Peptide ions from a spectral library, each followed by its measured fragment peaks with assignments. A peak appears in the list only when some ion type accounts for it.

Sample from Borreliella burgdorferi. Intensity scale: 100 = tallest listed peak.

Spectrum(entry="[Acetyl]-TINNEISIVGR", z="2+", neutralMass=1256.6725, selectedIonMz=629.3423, peak_list={
    102.0550: (29, "imm(E)"),
    175.1191: (47, "y1"),
    232.1408: (18, "y2"),
    514.2998: (100, "y5-NH3"),
    531.3273: (24, "y5"),
    644.4105: (36, "y6"),
    773.4528: (24, "y7"),
    887.4967: (26, "y8"),
    984.5197: (14, "y9-NH3")
})
Confidence: very strong, 99%

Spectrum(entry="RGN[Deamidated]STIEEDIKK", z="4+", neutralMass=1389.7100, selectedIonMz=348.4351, peak_list={
    102.0551: (27, "imm(E)"),
    129.1024: (100, "y1-H2O"),
    130.0865: (17, "y1-NH3"),
    147.1130: (28, "y1"),
    194.6499: (5, "y3(2+)"),
    257.1977: (11, "y2-H2O"),
    258.1816: (10, "y2-NH3"),
    275.2082: (50, "y2"),
    312.1308: (4, "b3-NH3"),
    329.1574: (22, "b3"),
    372.1996: (3, "y6-H2O(2+)"),
    388.1947: (9, "a4"),
    388.2926: (37, "y3"),
    398.1789: (9, "b4-H2O"),
    399.1634: (4, "b4-NH3"),
    416.1896: (27, "b4"),
    500.2110: (10, "b5-NH3"),
    502.2264: (18, "b9(2+)"),
    517.2375: (36, "b5"),
    630.3214: (8, "b6")
})
Confidence: very strong, 99%

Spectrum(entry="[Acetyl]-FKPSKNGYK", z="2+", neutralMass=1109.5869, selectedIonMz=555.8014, peak_list={
    84.0810: (11, "imm(K-NH3)"),
    87.0555: (2, "imm(N)"),
    120.0810: (18, "imm(F)"),
    129.1025: (24, "y1-H2O"),
    130.0865: (6, "y1-NH3"),
    136.0760: (9, "imm(Y)"),
    147.1131: (12, "y1"),
    157.0974: (3, "internal-PS-CO"),
    167.0818: (2, "internal-PS-H2O"),
    185.0924: (3, "internal-PS"),
    290.1870: (100, "a2"),
    318.1822: (5, "b2"),
    397.2140: (4, "y7(2+)"),
    463.2310: (6, "y4-H2O"),
    609.3365: (38, "y5"),
    647.3158: (16, "internal-PSKNGY"),
    696.3696: (6, "y6"),
    775.4101: (8, "y7-H2O"),
    793.4213: (88, "y7")
})
Confidence: very strong, 99%

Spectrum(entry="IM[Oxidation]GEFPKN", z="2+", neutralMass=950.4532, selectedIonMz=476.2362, peak_list={
    84.0446: (11, "imm(E-H2O)"),
    84.0810: (16, "imm(K-NH3)"),
    86.0967: (100, "imm(L/I)"),
    87.0555: (5, "imm(N)"),
    102.0552: (25, "imm(E)"),
    120.0811: (7, "imm(F)"),
    133.0611: (13, "y1"),
    197.1289: (12, "b2-CH4SO"),
    244.1296: (7, "y2-NH3"),
    254.1506: (7, "b3-CH4SO"),
    261.1273: (14, "b2"),
    261.1563: (9, "y2"),
    334.1075: (8, "internal-M[Oxidation]GE"),
    341.1829: (6, "y3-NH3"),
    358.2094: (60, "y3"),
    373.2249: (6, "internal-FPK"),
    383.1936: (6, "b4-CH4SO"),
    447.1916: (8, "b4"),
    481.1767: (7, "internal-M[Oxidation]GEF"),
    505.2783: (15, "y4"),
    530.2618: (12, "b5-CH4SO"),
    691.3420: (32, "y6"),
    774.3793: (14, "y7-CH4SO"),
    838.3770: (21, "y7")
})
Confidence: very strong, 99%

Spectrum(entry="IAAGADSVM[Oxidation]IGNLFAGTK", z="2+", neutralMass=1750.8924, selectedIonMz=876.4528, peak_list={
    120.0809: (34, "imm(F)"),
    129.0659: (11, "internal-AG"),
    129.1023: (41, "y1-H2O"),
    130.0863: (13, "y1-NH3"),
    147.1128: (33, "y1"),
    157.1336: (31, "a2"),
    185.1285: (55, "b2"),
    200.1031: (21, "internal-AAG"),
    228.1344: (8, "internal-NL"),
    244.0930: (14, "internal-GAD"),
    256.1661: (11, "b3"),
    271.1405: (23, "internal-AAGA"),
    285.1565: (12, "internal-IGN"),
    305.1823: (28, "y3"),
    313.1876: (13, "b4"),
    315.1305: (26, "internal-AGAD"),
    334.1422: (8, "internal-SVM[Oxidation]"),
    376.2198: (48, "y4"),
    499.2527: (8, "b6"),
    523.2881: (38, "y5"),
    568.2724: (8, "b7-H2O"),
    636.3723: (15, "y6"),
    750.4163: (18, "y7"),
    807.4377: (100, "y8"),
    920.5215: (55, "y9"),
    1003.5587: (58, "y10-CH4SO"),
    1067.5570: (68, "y10"),
    1102.6250: (20, "y11-CH4SO"),
    1166.6270: (21, "y11"),
    1189.6593: (28, "y12-CH4SO"),
    1253.6586: (21, "y12"),
    1304.6864: (23, "y13-CH4SO"),
    1368.6826: (21, "y13"),
    1432.7368: (9, "y15-CH4SO"),
    1439.7166: (9, "y14"),
    1496.7466: (8, "y15"),
    1567.7728: (9, "y16")
})
Confidence: very strong, 99%

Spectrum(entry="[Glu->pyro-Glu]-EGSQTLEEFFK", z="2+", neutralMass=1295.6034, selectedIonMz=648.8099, peak_list={
    101.0711: (16, "imm(Q)"),
    102.0551: (17, "imm(E)"),
    120.0809: (69, "imm(F)"),
    129.1024: (100, "y1-H2O"),
    130.0864: (36, "y1-NH3"),
    147.1130: (83, "y1"),
    238.0828: (14, "b3-H2O"),
    255.1089: (20, "internal-GSQ-H2O"),
    256.0933: (13, "b3"),
    273.1201: (29, "internal-GSQ"),
    294.1817: (44, "y2"),
    366.1414: (12, "b4-H2O"),
    384.1519: (12, "b4"),
    406.1624: (12, "internal-EEF"),
    441.2503: (34, "y3"),
    467.1897: (47, "b5-H2O"),
    485.2018: (20, "b5"),
    552.2836: (13, "y4-H2O"),
    570.2932: (31, "y4"),
    681.3251: (13, "y5-H2O"),
    699.3362: (60, "y5"),
    812.4208: (58, "y6"),
    913.4680: (39, "y7")
})
Confidence: very strong, 99%